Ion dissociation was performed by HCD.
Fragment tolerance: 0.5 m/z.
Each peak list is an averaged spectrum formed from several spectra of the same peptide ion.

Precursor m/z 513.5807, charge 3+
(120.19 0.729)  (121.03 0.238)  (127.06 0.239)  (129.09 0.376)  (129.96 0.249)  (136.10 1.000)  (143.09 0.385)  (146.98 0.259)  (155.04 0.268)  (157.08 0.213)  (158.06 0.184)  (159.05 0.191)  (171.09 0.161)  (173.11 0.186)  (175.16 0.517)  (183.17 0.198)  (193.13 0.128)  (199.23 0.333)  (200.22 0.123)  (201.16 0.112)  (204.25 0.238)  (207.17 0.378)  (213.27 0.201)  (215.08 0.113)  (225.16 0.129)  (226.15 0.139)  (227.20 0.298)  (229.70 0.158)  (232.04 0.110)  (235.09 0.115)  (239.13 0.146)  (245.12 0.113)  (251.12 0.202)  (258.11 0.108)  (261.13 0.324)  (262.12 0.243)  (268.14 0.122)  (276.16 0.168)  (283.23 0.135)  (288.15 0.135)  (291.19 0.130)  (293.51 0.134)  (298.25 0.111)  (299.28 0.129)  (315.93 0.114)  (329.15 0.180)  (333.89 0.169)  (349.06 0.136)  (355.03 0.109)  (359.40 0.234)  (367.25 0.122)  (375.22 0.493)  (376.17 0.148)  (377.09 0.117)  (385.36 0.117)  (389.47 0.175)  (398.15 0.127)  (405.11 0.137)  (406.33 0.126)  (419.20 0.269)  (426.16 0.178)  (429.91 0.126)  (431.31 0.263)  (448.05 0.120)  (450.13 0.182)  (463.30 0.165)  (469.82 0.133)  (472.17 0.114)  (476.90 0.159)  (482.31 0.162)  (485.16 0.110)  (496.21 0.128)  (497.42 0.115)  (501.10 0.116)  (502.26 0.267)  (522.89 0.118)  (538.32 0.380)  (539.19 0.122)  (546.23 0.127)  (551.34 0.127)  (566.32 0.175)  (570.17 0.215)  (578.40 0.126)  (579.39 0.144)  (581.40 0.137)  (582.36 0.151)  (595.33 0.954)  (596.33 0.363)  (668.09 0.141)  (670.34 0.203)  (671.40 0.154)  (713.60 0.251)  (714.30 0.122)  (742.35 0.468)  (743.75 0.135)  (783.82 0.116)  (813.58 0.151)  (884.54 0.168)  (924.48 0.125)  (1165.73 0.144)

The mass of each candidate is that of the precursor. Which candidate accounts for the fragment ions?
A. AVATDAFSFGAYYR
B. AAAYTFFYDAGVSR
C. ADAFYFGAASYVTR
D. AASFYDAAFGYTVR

Option: D; peptide: AASFYDAAFGYTVR. Matched b and y ion counts: 4 for A, 6 for B, 7 for C and 12 for D.

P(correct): 0.99
Annotated peaks: 120.19 -> Imm-F | 136.10 -> Imm-Y | 143.09 -> b2 | 157.08 -> y1-H2O | 175.16 -> y1 | 375.22 -> y3 | 376.17 -> y3 M+1 | 538.32 -> y4 | 539.19 -> y4 M+1 | 595.33 -> y5 | 596.33 -> y5 M+1 | 742.35 -> y6 | 884.54 -> y8